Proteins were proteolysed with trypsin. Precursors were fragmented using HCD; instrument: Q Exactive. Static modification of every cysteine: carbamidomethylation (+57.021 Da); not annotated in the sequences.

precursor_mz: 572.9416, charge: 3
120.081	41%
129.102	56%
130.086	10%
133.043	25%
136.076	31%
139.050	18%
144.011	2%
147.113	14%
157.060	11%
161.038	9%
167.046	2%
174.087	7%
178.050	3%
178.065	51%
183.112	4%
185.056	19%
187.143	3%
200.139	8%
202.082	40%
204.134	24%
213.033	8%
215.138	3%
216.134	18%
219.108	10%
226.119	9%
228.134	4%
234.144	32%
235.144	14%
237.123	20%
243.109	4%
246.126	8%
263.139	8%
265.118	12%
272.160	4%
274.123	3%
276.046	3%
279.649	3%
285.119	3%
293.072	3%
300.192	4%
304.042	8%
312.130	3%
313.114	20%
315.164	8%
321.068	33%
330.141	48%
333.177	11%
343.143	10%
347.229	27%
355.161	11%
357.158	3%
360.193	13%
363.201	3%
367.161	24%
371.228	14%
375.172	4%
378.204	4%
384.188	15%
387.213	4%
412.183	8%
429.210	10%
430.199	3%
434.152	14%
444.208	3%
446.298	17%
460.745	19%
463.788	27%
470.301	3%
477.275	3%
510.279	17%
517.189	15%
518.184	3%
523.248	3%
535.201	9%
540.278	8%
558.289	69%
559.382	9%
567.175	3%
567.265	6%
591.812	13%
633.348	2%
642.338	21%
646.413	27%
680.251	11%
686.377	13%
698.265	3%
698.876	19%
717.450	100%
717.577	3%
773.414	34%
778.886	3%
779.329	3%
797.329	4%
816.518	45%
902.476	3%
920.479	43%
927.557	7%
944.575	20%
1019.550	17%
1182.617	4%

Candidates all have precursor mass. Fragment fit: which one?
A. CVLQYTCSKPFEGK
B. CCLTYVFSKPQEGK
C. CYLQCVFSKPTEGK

Answer: B

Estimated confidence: 99%
What each peak is: 558.289 = y5, 129.102 = y1-H2O, 920.479 = y8, 120.081 = immonium F, 773.414 = y7, 321.068 = b2, 136.076 = immonium Y, 133.043 = a1, 204.134 = y2, 642.338 = y11++, 460.745 = y8++, 698.876 = y12++, 510.279 = y9++, 1019.550 = y9, 517.189 = b4-H2O, 434.152 = b3, 147.113 = y1, 686.377 = y6, 591.812 = y10++, 333.177 = y3, 680.251 = b5-H2O, 355.161 = PQE internal, 130.086 = y1-NH3, 535.201 = b4, 540.278 = y5-H2O, 315.164 = y3-H2O, 412.183 = PQEG internal, 567.265 = precursor-NH3+++, 378.204 = y7-H2O++, 375.172 = CLT internal, 797.329 = b6, 1182.617 = y10, 387.213 = y7++, 293.072 = a2, 357.158 = CLT-H2O internal, 902.476 = y8-H2O, 279.649 = y5++, 698.265 = b5, 778.886 = y13++, 444.208 = y4-NH3, 779.329 = b6-H2O, 363.201 = FSK internal